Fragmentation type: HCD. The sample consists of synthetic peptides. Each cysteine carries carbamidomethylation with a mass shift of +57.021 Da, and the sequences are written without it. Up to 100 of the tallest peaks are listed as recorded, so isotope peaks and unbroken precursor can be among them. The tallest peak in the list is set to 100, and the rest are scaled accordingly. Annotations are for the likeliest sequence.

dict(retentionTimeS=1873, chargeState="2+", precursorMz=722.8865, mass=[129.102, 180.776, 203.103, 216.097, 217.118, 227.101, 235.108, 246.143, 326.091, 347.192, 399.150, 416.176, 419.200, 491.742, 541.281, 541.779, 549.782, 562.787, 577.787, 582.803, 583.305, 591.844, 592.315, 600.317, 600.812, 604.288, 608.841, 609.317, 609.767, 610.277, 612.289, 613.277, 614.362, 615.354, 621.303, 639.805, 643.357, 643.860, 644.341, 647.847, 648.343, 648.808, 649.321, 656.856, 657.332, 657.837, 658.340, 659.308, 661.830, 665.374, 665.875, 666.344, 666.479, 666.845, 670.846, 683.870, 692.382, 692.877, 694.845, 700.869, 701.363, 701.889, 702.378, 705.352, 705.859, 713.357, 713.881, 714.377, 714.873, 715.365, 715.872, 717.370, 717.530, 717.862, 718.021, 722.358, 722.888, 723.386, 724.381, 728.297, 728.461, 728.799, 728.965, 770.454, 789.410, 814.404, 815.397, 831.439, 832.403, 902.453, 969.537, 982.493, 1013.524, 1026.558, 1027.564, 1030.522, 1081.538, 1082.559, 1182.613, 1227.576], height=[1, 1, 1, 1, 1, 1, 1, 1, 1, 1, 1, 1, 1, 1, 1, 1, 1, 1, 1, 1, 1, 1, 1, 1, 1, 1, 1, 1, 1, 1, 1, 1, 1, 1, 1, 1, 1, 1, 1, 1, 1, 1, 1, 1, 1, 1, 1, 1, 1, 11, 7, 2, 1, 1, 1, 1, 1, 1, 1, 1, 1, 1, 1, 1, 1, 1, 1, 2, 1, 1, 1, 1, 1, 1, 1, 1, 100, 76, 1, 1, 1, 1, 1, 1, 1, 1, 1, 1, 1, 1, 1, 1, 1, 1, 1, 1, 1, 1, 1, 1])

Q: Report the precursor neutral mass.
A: Multiplying (m/z − 1.00728) by 2 gives a neutral mass of 1443.758 Da.

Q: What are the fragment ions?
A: 216.10 (int TN), 235.11 (a2), 246.14 (y2), 347.19 (y3), 419.20 (b3), 491.74 (b9-NH3++), 541.28 (b10-NH3++), 541.78 (b10-NH3++ isotope), 549.78 (b10++), 591.84 (y11++), 600.32 (b11++), 604.29 (b5), 614.36 (y6), 656.86 (y12-NH3++), 657.33 (b12++), 665.37 (y12++), 665.88 (y12++ isotope), 713.88 (parent-H2O++), 714.38 (parent-NH3++), 714.87 (parent-NH3++ isotope), 722.89 (parent++), 723.39 (parent++ isotope), 770.45 (y7), 814.40 (b7-NH3), 969.54 (y9), 982.49 (b9-NH3), 1026.56 (y10), 1027.56 (y10 isotope), 1081.54 (b10-NH3), 1182.61 (b11-NH3)

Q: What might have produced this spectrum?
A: DFRGQARPAVTNL, high

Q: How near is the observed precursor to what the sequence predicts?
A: The error is +0.1 ppm, given a calculated m/z of 722.8864.

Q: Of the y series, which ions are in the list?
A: y2, y3, y6, y7, y9, y10, y11 and y12.

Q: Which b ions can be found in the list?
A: b3, b5, b10, b11 and b12.

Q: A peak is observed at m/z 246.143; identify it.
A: At m/z 246.143 the ion is y2, which denotes the last 2 residues (NL), charge 1+.